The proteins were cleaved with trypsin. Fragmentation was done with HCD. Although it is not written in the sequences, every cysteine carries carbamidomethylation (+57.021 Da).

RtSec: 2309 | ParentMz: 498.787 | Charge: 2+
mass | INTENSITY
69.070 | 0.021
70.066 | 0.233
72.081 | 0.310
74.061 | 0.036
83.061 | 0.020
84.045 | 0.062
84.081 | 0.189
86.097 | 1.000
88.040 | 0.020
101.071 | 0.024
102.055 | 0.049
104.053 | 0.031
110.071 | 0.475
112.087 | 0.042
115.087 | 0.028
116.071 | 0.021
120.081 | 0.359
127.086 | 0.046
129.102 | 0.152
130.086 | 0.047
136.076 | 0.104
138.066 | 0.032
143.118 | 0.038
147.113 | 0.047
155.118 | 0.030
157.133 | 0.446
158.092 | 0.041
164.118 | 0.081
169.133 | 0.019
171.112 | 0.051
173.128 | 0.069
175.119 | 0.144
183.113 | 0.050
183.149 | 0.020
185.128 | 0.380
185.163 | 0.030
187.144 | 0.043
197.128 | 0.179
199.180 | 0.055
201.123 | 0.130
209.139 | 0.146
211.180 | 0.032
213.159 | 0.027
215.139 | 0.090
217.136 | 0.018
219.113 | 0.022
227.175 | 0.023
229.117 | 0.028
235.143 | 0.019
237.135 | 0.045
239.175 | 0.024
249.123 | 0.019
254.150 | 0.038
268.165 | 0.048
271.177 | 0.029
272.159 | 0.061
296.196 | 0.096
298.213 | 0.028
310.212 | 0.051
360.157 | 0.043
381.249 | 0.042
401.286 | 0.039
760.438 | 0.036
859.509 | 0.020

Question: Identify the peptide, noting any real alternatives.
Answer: HVMLDLLR
Probability correct: 0.90

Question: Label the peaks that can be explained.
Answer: 175.119 (y1), 401.286 (y3), 760.438 (y6), 859.509 (y7), 237.135 (b2), 158.092 (y1-NH3), 271.177 (y2-NH3), 209.139 (a2), 360.157 (int(MLD)), 72.081 (immonium V), 86.097 (immonium L/I), 88.040 (immonium D), 104.053 (immonium M), 110.071 (immonium H), 112.087 (immonium R-NH3)

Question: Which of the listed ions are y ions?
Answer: y1, y3, y6 and y7.

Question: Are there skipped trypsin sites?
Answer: Zero.

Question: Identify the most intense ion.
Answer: The signal at m/z 86.097 is annotated immonium L/I: the immonium ion of leucine or isoleucine.

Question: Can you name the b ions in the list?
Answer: b2.